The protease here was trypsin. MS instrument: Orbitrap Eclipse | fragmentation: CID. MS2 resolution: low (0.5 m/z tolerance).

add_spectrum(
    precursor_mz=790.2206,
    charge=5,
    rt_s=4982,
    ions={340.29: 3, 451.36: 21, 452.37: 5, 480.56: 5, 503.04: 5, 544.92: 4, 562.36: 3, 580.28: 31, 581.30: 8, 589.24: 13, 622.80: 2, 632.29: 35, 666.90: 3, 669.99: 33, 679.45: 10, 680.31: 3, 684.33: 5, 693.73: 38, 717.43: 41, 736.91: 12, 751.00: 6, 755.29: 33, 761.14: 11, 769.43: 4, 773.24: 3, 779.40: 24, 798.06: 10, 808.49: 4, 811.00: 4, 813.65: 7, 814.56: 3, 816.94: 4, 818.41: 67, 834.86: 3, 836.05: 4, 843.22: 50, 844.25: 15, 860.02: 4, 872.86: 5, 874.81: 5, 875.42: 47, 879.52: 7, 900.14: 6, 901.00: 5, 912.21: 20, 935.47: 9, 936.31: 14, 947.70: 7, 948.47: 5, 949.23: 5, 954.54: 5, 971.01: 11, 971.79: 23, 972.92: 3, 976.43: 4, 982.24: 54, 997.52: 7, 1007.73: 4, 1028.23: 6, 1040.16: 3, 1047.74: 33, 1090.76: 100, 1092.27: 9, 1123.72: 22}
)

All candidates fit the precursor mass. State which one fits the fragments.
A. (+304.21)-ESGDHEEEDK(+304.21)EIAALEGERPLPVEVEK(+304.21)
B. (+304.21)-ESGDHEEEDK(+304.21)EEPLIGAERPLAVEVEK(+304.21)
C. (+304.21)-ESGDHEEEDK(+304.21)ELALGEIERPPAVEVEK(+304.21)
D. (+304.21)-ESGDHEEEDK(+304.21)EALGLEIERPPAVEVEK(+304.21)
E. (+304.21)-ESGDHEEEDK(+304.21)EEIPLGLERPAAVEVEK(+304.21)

Choose A, (+304.21)-ESGDHEEEDK(+304.21)EIAALEGERPLPVEVEK(+304.21).

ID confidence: very high
Fragment annotation:
451.36 y1
452.37 y1 13C
562.36 y2-H2O
580.28 y2
581.30 y2 13C
679.45 y3
680.31 y3 13C
693.73 b13(3+)
717.43 b14(3+)
779.40 y11(2+)
798.06 b16(3+)
808.49 y4
900.14 y13(2+)
912.21 b19(3+)
935.47 y14(2+)
971.01 y15(2+)
982.24 b21(3+)
1092.27 y17(2+)